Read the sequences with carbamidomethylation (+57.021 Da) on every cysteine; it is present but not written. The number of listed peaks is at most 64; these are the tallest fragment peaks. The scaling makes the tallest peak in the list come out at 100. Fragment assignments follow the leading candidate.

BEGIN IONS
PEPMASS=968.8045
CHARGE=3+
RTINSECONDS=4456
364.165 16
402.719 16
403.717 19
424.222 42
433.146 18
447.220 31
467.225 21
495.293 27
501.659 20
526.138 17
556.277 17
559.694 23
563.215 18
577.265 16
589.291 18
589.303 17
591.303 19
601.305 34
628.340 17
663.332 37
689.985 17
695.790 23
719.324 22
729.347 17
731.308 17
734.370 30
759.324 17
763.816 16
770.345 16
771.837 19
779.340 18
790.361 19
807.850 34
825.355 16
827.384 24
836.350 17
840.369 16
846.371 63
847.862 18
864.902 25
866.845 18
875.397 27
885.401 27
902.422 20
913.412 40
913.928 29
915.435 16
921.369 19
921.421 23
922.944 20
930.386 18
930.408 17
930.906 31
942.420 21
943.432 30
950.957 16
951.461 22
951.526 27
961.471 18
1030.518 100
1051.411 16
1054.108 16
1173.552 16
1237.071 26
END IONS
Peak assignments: y(4) = 447.220 | y(7)^2 = 402.719 | y(9) = 1030.518 | y(10)^2 = 589.303 | b(3) = 424.222
Best hit: IFYVGDAICTIAAATCFPEPFINEGK
Confidence: low, 55%
Runners-up: none in contention
Neutral mass: 2903.392 Da

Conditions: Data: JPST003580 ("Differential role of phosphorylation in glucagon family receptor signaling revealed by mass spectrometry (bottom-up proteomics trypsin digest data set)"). Species of origin: Homo sapiens. Sample conditions: strain: FreeStyle 293-F; material: cells; treatment: biotinylated GCGR antagonist; dose: 1 µM; time: 10 min. Protein digestion was performed with trypsin.